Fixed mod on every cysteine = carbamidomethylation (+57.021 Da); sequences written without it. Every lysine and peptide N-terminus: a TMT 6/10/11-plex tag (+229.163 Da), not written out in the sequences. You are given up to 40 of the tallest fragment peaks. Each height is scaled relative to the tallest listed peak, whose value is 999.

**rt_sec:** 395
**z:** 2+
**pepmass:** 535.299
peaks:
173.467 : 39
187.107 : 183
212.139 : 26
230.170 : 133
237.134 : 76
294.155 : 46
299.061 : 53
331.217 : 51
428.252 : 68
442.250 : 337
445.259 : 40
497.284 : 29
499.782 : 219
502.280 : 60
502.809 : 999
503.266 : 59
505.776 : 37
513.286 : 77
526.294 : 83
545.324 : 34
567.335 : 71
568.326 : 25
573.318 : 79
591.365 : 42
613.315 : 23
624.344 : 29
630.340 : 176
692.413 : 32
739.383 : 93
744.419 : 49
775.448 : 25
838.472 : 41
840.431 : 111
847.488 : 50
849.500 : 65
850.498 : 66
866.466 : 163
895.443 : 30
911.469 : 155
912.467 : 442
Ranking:
#1 TGNAGPRPA 0.98
Explained intensity: 33%
Bonds covered: 5 of 8
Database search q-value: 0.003
Protein: Superoxide dismutase [Cu-Zn] (CTHT_0013440, G0S1F8)
Location: 138-146
Species: Chaetomium thermophilum
Precursor neutral mass: 1068.583 Da
Residues whose order the peaks leave open: G2-N3, P6-R7, P8-A9
Peak labels:
442.250  b7^2
187.107  y2
630.340  b5
866.466  b7-NH3
230.170  tag ion
739.383  y8
526.294  prec-H2O^2
573.318  b4
502.280  b3
331.217  b1
545.324  a4
497.284  y5
613.315  b5-NH3

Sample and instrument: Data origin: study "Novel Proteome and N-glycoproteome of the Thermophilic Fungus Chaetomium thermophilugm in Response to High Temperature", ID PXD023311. The sample material stems from Thermochaetoides thermophila. Recorded for this sample: strain: CGMCC 3.17990; material: mycelium; medium: CCM medium; time: 3 days growth; temperature: 30, 50 and 55 °C mixed in one TMT set; fraction: 6. Digestion of the proteins employed trypsin. Mass spectrometer: Q Exactive Plus. Fragmentation method: HCD.